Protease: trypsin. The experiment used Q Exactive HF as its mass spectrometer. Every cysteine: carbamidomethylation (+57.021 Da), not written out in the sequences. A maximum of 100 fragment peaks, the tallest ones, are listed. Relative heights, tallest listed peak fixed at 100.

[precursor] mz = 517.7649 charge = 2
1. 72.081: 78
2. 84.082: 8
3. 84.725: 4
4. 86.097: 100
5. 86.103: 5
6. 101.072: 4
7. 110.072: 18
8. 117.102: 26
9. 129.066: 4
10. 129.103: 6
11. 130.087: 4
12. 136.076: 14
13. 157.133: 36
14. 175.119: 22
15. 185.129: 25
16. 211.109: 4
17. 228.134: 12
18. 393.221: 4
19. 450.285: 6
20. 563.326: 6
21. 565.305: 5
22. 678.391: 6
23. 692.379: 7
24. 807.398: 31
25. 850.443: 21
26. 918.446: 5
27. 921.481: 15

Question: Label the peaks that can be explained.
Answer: 175.119 (y1), 393.221 (y3), 563.326 (y5), 692.379 (y6), 807.398 (y7), 228.134 (b2), 918.446 (y8-NH3), 211.109 (b2-NH3), 72.081 (V immonium), 101.072 (Q immonium)

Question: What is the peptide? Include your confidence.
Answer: VQDEAVFAR - 0.99
Likely interfering peptide: LAGDLDFKR, charge 2, m/z 517.79; its peaks: 185.129 (b2), 450.285 (y3), 565.305 (y4), 678.391 (y5), 850.443 (y7), 921.481 (y8)